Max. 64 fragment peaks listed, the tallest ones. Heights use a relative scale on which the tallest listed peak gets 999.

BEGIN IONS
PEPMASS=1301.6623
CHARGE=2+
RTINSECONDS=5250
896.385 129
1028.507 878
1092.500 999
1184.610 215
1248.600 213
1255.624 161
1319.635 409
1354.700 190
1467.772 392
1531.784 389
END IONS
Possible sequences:
  SGLVESGDNIVIVAGVPVGSGGTNTM[+15.9949]R (confidence 60%)
Interpreted peaks: y9 896.385, y11-CH4SO 1028.507, y11 1092.500, b12 1184.610, y13 1248.600, y14 1319.635, b14 1354.700, y16 1531.784

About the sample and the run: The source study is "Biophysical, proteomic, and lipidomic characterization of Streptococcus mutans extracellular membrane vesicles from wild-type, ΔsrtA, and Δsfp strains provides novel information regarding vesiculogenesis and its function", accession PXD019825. Organism: Streptococcus mutans serotype C. Conditions of this sample: material: cytoplasmic membrane; medium: Terleckyj defined medium; genotype: sfp deletion. The proteins had been digested by trypsin. Instrument | Q Exactive HF.